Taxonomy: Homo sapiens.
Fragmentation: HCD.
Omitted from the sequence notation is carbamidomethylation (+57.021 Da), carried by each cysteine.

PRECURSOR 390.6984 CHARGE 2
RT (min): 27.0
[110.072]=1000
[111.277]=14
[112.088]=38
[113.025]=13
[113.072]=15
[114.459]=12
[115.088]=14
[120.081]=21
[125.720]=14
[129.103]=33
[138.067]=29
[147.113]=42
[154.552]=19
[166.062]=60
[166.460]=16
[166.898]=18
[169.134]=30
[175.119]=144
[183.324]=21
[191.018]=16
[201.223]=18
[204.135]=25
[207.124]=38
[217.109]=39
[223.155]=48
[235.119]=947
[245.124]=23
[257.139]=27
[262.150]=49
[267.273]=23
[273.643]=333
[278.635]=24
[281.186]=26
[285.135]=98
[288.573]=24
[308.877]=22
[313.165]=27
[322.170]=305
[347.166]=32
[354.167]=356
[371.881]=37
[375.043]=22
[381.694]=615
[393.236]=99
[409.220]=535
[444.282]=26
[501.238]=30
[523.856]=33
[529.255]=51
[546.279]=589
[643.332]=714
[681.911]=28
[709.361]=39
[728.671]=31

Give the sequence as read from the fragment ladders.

Given a precursor m/z of 390.6984 and a charge of 2+, the neutral mass equals 779.382 Da.

y series from the C-terminal end, starting value H2O + H+ (19.018):
y1 175.119: +156.101 = R
y2 262.150: +87.031 = S
y3 409.220: +147.070 = F
y4 546.279: +137.059 = H
y5 643.332: +97.053 = P
Final y -> MH+: 137.06 = H

Sequence matched: HPHFSR (theoretical mass 779.383 Da).

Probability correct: 0.98
Peaks accounted for: [(110.07, "H immonium"), (235.12, "b(2)"), (643.33, "y(5)"), (381.69, "precursor-18^2"), (546.28, "y(4)"), (409.22, "y(3)"), (354.17, "b(3)-18"), (273.64, "y(4)^2"), (322.17, "y(5)^2"), (175.12, "y(1)"), (285.14, "internal-HF"), (529.26, "y(4)-17"), (262.15, "y(2)"), (217.11, "b(2)-18"), (112.09, "R-17 immonium"), (207.12, "a(2)"), (501.24, "b(4)-18"), (313.17, "y(5)-18^2"), (257.14, "internal-HF-28"), (245.12, "y(2)-17"), (120.08, "F immonium")]